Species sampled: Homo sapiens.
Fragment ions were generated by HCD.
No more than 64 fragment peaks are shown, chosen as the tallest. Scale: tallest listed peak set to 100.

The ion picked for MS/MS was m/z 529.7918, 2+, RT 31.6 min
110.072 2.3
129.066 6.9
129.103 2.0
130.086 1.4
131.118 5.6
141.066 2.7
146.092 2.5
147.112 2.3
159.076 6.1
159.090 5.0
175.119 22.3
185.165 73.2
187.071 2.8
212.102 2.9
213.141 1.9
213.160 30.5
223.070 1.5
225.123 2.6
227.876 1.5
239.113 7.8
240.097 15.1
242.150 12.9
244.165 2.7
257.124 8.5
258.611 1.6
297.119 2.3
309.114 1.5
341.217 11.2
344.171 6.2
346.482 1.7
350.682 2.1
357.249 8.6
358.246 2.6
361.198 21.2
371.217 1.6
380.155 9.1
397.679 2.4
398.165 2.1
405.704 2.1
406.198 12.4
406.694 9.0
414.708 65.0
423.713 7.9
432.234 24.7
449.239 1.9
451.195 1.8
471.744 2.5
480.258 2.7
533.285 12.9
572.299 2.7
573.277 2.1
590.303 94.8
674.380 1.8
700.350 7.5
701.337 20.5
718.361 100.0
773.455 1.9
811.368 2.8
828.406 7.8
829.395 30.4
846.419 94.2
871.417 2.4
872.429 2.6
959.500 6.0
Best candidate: VLQQGTAWR
Certainty: secure, 99%
Mods: none
Molecular formula: C47H75N15O13
Calculated mass: 1057.5669 Da
Cleavages seen: 8 of 8
Protein match: Alpha-N-acetylneuraminide alpha-2,8-sialyltransferase (ST8SIA1, Q92185)
Protein's organism: Homo sapiens
Neutral mass: 1057.569 Da
Assignments:
mz,ion
175.12,y1
361.20,y2
432.23,y3
533.29,y4
590.30,y5
718.36,y6
846.42,y7
423.71,y7²⁺
959.50,y8
480.26,y8²⁺
213.16,b2
341.22,b3
344.17,y2-NH3
572.30,y5-H2O
573.28,y5-NH3
700.35,y6-H2O
701.34,y6-NH3
350.68,y6-H2O²⁺
828.41,y7-H2O
829.40,y7-NH3
414.71,y7-H2O²⁺
471.74,y8-NH3²⁺
185.17,a2
141.07,internal GT-H2O
159.08,internal GT
242.15,internal LQ
257.12,internal QQ
159.09,imm. W